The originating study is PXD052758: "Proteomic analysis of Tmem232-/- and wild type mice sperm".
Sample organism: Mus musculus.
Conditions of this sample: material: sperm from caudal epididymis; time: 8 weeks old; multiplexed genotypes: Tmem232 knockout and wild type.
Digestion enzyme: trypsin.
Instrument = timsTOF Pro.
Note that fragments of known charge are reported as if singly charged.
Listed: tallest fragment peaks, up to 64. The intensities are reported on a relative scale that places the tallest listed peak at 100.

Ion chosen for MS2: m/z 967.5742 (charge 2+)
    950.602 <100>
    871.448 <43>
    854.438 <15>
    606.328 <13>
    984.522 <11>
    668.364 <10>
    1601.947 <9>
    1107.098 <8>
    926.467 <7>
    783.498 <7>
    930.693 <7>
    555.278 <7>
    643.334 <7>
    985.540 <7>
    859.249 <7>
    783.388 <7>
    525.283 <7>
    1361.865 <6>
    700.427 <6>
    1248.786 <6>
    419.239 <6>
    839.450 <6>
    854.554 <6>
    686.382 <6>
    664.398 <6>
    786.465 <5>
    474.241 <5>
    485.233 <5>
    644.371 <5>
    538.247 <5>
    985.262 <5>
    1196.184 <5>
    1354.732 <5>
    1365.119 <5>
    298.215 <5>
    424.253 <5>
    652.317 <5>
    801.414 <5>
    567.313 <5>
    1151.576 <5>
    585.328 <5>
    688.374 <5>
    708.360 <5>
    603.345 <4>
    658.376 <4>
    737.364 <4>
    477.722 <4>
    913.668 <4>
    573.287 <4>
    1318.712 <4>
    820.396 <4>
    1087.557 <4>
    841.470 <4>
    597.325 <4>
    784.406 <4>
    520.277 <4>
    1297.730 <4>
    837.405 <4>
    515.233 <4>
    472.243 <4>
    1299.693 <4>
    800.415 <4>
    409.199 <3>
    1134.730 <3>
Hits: {"TTLQELNAIPPILELLR": "strong"}
Calculated monoisotopic mass: 1933.1248 Da
Precursor mass error: +4.7 ppm
Intensity explained: 49%
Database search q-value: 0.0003
Protein match: Armadillo repeat-containing protein 3 (Armc3, A2AU72)
Fragment matches:
472.24: int TLQE
485.23: int QELN
555.28: b5-H2O
573.29: b5
658.38: a6
668.36: b6-H2O
686.38: b6
783.39: b7-NH3
800.42: b7
854.44: b8-NH3
871.45: b8
950.60: y8
984.52: b9
1134.73: y10
1248.79: y11
1361.87: y12
1601.95: y14-NH3